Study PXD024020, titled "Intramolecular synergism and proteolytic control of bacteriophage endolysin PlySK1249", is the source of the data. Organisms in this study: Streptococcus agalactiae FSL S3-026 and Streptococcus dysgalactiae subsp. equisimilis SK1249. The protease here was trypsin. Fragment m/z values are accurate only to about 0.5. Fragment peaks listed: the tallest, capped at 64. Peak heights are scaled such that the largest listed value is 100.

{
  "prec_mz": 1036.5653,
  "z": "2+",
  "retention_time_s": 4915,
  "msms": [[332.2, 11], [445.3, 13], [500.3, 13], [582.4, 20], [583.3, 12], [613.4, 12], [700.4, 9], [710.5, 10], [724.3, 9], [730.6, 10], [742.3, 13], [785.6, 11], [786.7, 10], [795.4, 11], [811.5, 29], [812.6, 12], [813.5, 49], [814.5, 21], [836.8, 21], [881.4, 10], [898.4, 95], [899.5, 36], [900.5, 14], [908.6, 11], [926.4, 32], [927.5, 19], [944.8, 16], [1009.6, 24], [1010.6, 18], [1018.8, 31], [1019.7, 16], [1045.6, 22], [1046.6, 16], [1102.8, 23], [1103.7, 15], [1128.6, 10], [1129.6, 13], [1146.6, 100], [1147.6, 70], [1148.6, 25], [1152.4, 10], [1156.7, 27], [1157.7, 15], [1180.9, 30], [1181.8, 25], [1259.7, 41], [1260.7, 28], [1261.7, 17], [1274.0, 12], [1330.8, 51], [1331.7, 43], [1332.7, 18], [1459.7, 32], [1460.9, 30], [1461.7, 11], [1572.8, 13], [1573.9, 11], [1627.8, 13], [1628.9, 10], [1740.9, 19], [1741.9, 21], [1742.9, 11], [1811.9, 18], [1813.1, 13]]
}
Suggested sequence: ALTDVIEAITFSTQHLANK
Assignment confidence: 0.90
Not ruled out: none in contention
PTMs: none
Monoisotopic mass: 2071.0950 Da
Intensity explained: 78%
Bond coverage: 14 of 18
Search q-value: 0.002
Neutral mass: 2071.116 Da
Marked peaks:
  332.2 y3
  445.3 y4
  500.3 b5
  582.4 y5
  613.4 b6
  710.5 y6
  724.3 b7-H2O
  730.6 y13^2
  742.3 b7
  795.4 b8-H2O
  811.5 y7
  812.6 y7 iso1
  813.5 b8
  814.5 b8 iso1
  881.4 y8-NH3
  898.4 y8
  899.5 y8 iso1
  926.4 b9
  927.5 b9 iso1
  944.8 y17^2
  1009.6 b10-H2O
  1010.6 b10-H2O iso1
  1045.6 y9
  1046.6 y9 iso1
  1128.6 y10-H2O
  1129.6 y10-NH3
  1146.6 y10
  1147.6 y10 iso1
  1156.7 b11-H2O
  1157.7 b11-H2O iso1
  1259.7 y11
  1260.7 y11 iso1
  1261.7 b12
  1330.8 y12
  1331.7 y12 iso1
  1459.7 y13
  1460.9 y13 iso1
  1572.8 y14
  1573.9 y14 iso1
  1627.8 b15
  1628.9 b15 iso1
  1740.9 b16
  1741.9 b16 iso1
  1811.9 b17
  1813.1 b17 iso1